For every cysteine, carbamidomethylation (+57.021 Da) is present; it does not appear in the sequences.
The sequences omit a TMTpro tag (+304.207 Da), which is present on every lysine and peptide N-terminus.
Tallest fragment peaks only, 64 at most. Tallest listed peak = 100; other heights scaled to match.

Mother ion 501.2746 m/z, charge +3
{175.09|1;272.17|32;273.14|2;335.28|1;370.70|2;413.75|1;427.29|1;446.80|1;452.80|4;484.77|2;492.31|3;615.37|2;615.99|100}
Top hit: GAVHAIDFDPR
Confidence: firm, 99%
Other candidates: none in contention
Modified residues: only the fixed ones
Elemental formula: C61[13C]7H105N17[15N]2O19
Calculated mass: 1500.8010 Da
Error: +0.7 ppm
Intensity explained: 87%
Bond coverage: 1 of 10
Species: Streptomyces formicae
Assigned peaks:
{175.09|1 "?";272.17|32 "y2";273.14|2 "?";335.28|1 "?";370.70|2 "?";413.75|1 "?";427.29|1 "?";446.80|1 "?";452.80|4 "?";484.77|2 "?";492.31|3 "?";615.37|2 "?";615.99|100 "b9^2"}

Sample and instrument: Taxonomy: Streptomyces formicae. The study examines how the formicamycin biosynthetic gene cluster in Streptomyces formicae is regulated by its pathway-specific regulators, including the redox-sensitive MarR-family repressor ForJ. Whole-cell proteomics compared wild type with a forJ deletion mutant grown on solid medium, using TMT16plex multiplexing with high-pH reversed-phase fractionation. Sample conditions: material: whole-cell biomass; medium: SFM agar; time: 5 days growth. Enzyme used for proteolysis: trypsin. MS2 spectra: CID, acquired on Orbitrap Eclipse. Fragment masses are of low resolution, good to about 0.5 m/z.